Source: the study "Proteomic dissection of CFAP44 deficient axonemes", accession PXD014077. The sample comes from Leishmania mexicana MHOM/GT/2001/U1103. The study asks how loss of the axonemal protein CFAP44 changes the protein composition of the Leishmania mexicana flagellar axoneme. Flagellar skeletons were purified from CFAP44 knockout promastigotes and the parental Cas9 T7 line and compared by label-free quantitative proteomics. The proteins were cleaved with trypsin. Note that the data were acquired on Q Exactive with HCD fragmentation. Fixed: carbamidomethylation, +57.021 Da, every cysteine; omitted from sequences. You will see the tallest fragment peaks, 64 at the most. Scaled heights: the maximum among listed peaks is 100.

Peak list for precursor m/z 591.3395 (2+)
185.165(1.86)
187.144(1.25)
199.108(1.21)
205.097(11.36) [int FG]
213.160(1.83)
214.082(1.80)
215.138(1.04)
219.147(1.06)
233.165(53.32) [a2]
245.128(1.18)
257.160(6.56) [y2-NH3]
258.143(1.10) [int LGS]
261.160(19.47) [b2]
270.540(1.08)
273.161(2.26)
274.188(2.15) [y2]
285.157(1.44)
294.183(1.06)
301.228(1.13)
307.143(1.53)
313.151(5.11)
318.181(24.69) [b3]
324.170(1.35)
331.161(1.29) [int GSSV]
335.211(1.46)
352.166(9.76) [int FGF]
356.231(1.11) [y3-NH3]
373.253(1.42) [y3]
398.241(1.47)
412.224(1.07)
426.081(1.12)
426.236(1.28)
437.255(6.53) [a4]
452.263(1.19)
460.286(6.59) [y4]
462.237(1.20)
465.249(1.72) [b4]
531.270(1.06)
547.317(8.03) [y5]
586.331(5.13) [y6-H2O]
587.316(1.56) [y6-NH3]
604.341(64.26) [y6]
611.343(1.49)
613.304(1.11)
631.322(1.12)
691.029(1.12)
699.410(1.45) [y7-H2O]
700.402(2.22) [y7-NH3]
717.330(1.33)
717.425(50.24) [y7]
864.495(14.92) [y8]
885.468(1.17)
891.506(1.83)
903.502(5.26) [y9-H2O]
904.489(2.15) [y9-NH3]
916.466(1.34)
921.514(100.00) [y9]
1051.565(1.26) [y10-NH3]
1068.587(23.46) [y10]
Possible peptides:
1. IFGFLGSSVVR, probability 99%
Mods: none
Elemental formula: C56H88N14O14
Monoisotopic mass: 1180.6604 Da
Share of listed intensity explained: 90%
Backbone bonds with an ion: 9 of 10
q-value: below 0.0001
Protein match: DNA topoisomerase (LMXM_21_0125, E9AUX9)
Location: 199-209
Species: Leishmania mexicana
Neutral mass: 1180.664 Da
Order taken from the database: V10-R11